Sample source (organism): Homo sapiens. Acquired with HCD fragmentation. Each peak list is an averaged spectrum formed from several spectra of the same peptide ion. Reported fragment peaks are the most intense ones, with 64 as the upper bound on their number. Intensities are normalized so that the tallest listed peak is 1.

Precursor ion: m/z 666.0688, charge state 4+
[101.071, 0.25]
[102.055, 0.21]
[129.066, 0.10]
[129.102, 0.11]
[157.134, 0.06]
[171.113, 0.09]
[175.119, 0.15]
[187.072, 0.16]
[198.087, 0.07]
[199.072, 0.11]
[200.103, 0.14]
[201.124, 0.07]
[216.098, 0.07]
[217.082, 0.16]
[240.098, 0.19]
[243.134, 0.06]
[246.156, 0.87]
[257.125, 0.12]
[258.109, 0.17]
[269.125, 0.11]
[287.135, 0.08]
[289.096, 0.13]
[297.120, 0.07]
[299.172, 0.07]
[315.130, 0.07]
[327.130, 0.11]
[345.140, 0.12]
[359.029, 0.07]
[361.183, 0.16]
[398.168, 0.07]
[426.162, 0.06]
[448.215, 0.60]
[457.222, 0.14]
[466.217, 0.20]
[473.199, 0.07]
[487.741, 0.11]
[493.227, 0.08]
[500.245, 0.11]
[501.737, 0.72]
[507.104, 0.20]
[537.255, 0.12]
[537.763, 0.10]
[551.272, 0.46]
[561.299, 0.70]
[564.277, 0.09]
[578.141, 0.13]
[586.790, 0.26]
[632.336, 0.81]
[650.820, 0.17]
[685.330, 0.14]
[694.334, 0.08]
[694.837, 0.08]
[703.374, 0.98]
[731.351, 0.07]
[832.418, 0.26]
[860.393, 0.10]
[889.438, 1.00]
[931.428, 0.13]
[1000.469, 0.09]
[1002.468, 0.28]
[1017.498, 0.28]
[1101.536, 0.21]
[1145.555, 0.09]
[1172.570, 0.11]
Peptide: C[+57.0215]QNSKLEAAVAQSEQQGEAALSDAR
Match confidence: 99%
Formula: C106H177N35O43S | Share of listed intensity explained: 90% | Backbone bonds with an ion: 20 of 24 | Stretches of unproven order: C1-Q2, N3-L6
Fragment ions: 101.071 [immonium Q] | 102.055 [immonium E] | 171.113 [AV internal] | 175.119 [y1] | 187.072 [GE internal] | 199.072 [SE-H2O internal] | 200.103 [AQ internal] | 201.124 [LS internal] | 216.098 [y4-NH3²⁺] | 217.082 [SE internal] | 240.098 [EQ-H2O internal] | 243.134 [LE internal] | 246.156 [y2] | 257.125 [QQ internal] | 258.109 [EQ internal] | 269.125 [AQS-H2O internal] | 287.135 [AQS internal] | 289.096 [b2] | 297.120 [QGE-H2O internal] | 299.172 [VAQ internal] | 315.130 [QGE internal] | 327.130 [QSE-H2O internal] | 345.140 [QSE internal] | 361.183 [y3] | 448.215 [y4] | 466.217 [b8²⁺] | 473.199 [QSEQ internal] | 493.227 [b9-NH3²⁺] | 500.245 [y10-H2O²⁺] | 501.737 [b9²⁺] | 551.272 [b10²⁺] | 561.299 [y5] | 564.277 [y11-H2O²⁺] | 586.790 [b11²⁺] | 632.336 [y6] | 650.820 [b12²⁺] | 685.330 [b13-H2O²⁺] | 694.334 [b13²⁺] | 694.837 [b13²⁺ iso1] | 703.374 [y7] | 731.351 [b6] | 832.418 [y8] | 860.393 [b7] | 889.438 [y9] | 931.428 [b8] | 1000.469 [y10-NH3] | 1002.468 [b9] | 1017.498 [y10] | 1101.536 [b10] | 1145.555 [y11] | 1172.570 [b11]